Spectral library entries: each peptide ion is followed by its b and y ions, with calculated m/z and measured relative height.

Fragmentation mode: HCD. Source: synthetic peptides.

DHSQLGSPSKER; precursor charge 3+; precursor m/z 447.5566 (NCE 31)
<p m="175.119" h="240"/> [y1] | <p m="253.093" h="600"/> [b2] | <p m="291.138" h="30"/> [b5^2] | <p m="304.162" h="80"/> [y2] | <p m="308.674" h="920"/> [y5^2]
<p m="319.648" h="70"/> [b6^2] | <p m="340.125" h="70"/> [b3] | <p m="352.190" h="150"/> [y6^2] | <p m="363.164" h="20"/> [b7^2] | <p m="380.701" h="60"/> [y7^2]
<p m="432.257" h="170"/> [y3] | <p m="437.243" h="70"/> [y8^2] | <p m="468.184" h="460"/> [b4] | <p m="501.272" h="80"/> [y9^2] | <p m="519.289" h="550"/> [y4]
<p m="544.788" h="300"/> [y10^2] | <p m="581.268" h="140"/> [b5] | <p m="616.341" h="1000"/> [y5] | <p m="638.289" h="230"/> [b6] | <p m="703.373" h="170"/> [y6]
<p m="725.321" h="120"/> [b7] | <p m="760.395" h="300"/> [y7] | <p m="873.479" h="150"/> [y8]

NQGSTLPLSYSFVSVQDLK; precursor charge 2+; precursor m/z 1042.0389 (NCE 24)
<p m="147.113" h="20"/> [y1] | <p m="243.109" h="140"/> [b2] | <p m="260.197" h="40"/> [y2] | <p m="300.130" h="60"/> [b3] | <p m="375.224" h="40"/> [y3]
<p m="387.162" h="60"/> [b4] | <p m="488.210" h="40"/> [b5] | <p m="503.282" h="80"/> [y4] | <p m="601.294" h="220"/> [b6] | <p m="602.351" h="30"/> [y5]
<p m="689.383" h="180"/> [y6] | <p m="741.896" h="40"/> [y13^2] | <p m="788.451" h="50"/> [y7] | <p m="798.438" h="20"/> [y14^2] | <p m="811.431" h="20"/> [b8]
<p m="898.463" h="20"/> [b9] | <p m="920.988" h="20"/> [y17^2] | <p m="935.520" h="50"/> [y8] | <p m="985.017" h="10"/> [y18^2] | <p m="1022.552" h="110"/> [y9]
<p m="1061.526" h="20"/> [b10] | <p m="1185.615" h="90"/> [y10] | <p m="1272.647" h="120"/> [y11] | <p m="1385.731" h="30"/> [y12] | <p m="1394.695" h="20"/> [b13]
<p m="1482.784" h="1000"/> [y13] | <p m="1595.868" h="70"/> [y14] | <p m="1696.916" h="40"/> [y15] | <p m="1783.948" h="20"/> [y16] | <p m="1840.969" h="50"/> [y17]

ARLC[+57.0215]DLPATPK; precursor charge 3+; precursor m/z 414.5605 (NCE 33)
<p m="147.113" h="100"/> [y1] | <p m="228.146" h="90"/> [b2] | <p m="244.166" h="480"/> [y2] | <p m="257.155" h="170"/> [y5^2] | <p m="308.647" h="20"/> [b5^2]
<p m="341.230" h="60"/> [b3] | <p m="345.213" h="100"/> [y3] | <p m="416.250" h="50"/> [y4] | <p m="501.260" h="80"/> [b4] | <p m="513.303" h="350"/> [y5]
<p m="616.287" h="1000"/> [b5] | <p m="729.371" h="50"/> [b6]

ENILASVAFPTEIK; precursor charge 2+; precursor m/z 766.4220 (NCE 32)
<p m="147.113" h="80"/> [y1] | <p m="244.093" h="1000"/> [b2] | <p m="260.197" h="90"/> [y2] | <p m="357.177" h="610"/> [b3] | <p m="389.239" h="50"/> [y3]
<p m="470.261" h="100"/> [b4] | <p m="490.287" h="40"/> [y4] | <p m="496.277" h="60"/> [y9^2] | <p m="541.298" h="60"/> [b5] | <p m="587.340" h="930"/> [y5]
<p m="588.337" h="150"/> [y11^2] | <p m="628.330" h="20"/> [b6] | <p m="734.408" h="390"/> [y6] | <p m="798.436" h="10"/> [b8] | <p m="805.445" h="500"/> [y7]
<p m="904.514" h="200"/> [y8] | <p m="991.546" h="610"/> [y9] | <p m="1062.583" h="650"/> [y10] | <p m="1175.667" h="340"/> [y11] | <p m="1288.751" h="50"/> [y12]

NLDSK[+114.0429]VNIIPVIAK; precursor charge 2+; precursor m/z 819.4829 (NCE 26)
<p m="147.113" h="40"/> [y1] | <p m="218.150" h="190"/> [y2] | <p m="228.134" h="160"/> [b2] | <p m="331.234" h="120"/> [y3] | <p m="343.161" h="80"/> [b3]
<p m="430.193" h="50"/> [b4] | <p m="430.302" h="20"/> [y4] | <p m="527.355" h="1000"/> [y5] | <p m="556.309" h="20"/> [b9^2] | <p m="640.439" h="280"/> [y6]
<p m="648.406" h="220"/> [y11^2] | <p m="672.331" h="130"/> [b5] | <p m="705.919" h="340"/> [y12^2] | <p m="710.912" h="30"/> [b12^2] | <p m="746.430" h="20"/> [b13^2]
<p m="753.523" h="90"/> [y7] | <p m="762.461" h="310"/> [y13^2] | <p m="771.400" h="260"/> [b6] | <p m="867.566" h="500"/> [y8] | <p m="885.442" h="60"/> [b7]
<p m="966.635" h="400"/> [y9] | <p m="998.527" h="180"/> [b8] | <p m="1111.611" h="520"/> [b9] | <p m="1208.772" h="90"/> [y10] | <p m="1295.805" h="130"/> [y11]
<p m="1307.732" h="60"/> [b11] | <p m="1410.832" h="110"/> [y12] | <p m="1420.816" h="80"/> [b12] | <p m="1491.853" h="30"/> [b13]

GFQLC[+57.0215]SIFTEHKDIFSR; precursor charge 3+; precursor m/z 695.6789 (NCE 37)
<p m="175.119" h="360"/> [y1] | <p m="205.097" h="630"/> [b2] | <p m="262.151" h="180"/> [y2] | <p m="333.156" h="670"/> [b3] | <p m="409.219" h="330"/> [y3]
<p m="446.240" h="70"/> [b4] | <p m="451.746" h="500"/> [y7^2] | <p m="516.267" h="50"/> [y8^2] | <p m="522.303" h="1000"/> [y4] | <p m="566.791" h="390"/> [y9^2]
<p m="637.330" h="690"/> [y5] | <p m="640.325" h="730"/> [y10^2] | <p m="696.867" h="280"/> [y11^2] | <p m="740.383" h="410"/> [y12^2] | <p m="765.425" h="800"/> [y6]
<p m="820.398" h="650"/> [y13^2] | <p m="876.941" h="260"/> [y14^2] | <p m="902.484" h="930"/> [y7] | <p m="1031.527" h="540"/> [y8] | <p m="1132.575" h="950"/> [y9]
<p m="1279.643" h="950"/> [y10] | <p m="1392.727" h="160"/> [y11] | <p m="1479.759" h="180"/> [y12]

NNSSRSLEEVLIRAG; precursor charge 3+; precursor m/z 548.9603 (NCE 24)
<p m="147.076" h="40"/> [y2] | <p m="229.093" h="240"/> [b2] | <p m="265.176" h="130"/> [y5^2] | <p m="303.178" h="170"/> [y3] | <p m="314.711" h="80"/> [y6^2]
<p m="316.125" h="20"/> [b3] | <p m="379.232" h="30"/> [y7^2] | <p m="380.191" h="40"/> [b7^2] | <p m="416.262" h="680"/> [y4] | <p m="443.753" h="30"/> [y8^2]
<p m="444.712" h="130"/> [b8^2] | <p m="509.233" h="380"/> [b9^2] | <p m="529.346" h="1000"/> [y5] | <p m="558.768" h="260"/> [b10^2] | <p m="615.310" h="70"/> [b11^2]
<p m="628.414" h="330"/> [y6] | <p m="665.378" h="260"/> [y12^2] | <p m="708.894" h="990"/> [y13^2] | <p m="749.902" h="60"/> [b13^2] | <p m="757.457" h="240"/> [y7]
<p m="759.374" h="70"/> [b7] | <p m="765.915" h="130"/> [y14^2] | <p m="886.499" h="100"/> [y8] | <p m="888.417" h="110"/> [b8] | <p m="1017.460" h="220"/> [b9]
<p m="1116.528" h="90"/> [b10]